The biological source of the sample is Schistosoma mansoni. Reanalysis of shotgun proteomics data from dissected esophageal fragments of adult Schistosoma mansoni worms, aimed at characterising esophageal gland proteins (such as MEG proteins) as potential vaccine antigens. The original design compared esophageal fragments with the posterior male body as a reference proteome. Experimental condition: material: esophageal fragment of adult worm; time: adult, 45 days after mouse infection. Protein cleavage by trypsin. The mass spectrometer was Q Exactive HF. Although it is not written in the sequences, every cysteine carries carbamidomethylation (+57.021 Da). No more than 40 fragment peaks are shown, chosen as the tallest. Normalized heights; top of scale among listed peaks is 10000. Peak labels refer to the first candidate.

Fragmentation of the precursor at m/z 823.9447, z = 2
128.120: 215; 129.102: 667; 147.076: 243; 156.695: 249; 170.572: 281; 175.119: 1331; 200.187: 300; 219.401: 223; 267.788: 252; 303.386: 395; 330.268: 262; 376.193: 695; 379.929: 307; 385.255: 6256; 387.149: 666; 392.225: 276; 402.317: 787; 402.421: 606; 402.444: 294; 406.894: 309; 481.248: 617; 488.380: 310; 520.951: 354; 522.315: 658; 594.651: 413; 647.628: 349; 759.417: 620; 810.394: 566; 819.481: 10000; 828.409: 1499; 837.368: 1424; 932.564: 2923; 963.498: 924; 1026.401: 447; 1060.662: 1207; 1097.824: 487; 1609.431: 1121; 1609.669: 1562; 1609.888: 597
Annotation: 175.12 is y1+ +R; 385.26 is y3+ +PI; 522.32 is y4+ +H; 819.48 is y7+ +PVT; 932.56 is y8+ +L; 1060.66 is y9+ +K; 387.15 is b4+; 828.41 is b8+; 810.39 is b8-H2O+
Proposed sequence: AAEDAEKLPVTHPIR (prob. 99%)
Error: -2.4 ppm
Bond coverage: 7 of 14
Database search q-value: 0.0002
Source protein: 14-3-3 epsilon 2 (Q95W36)
Measured neutral mass: 1645.875 Da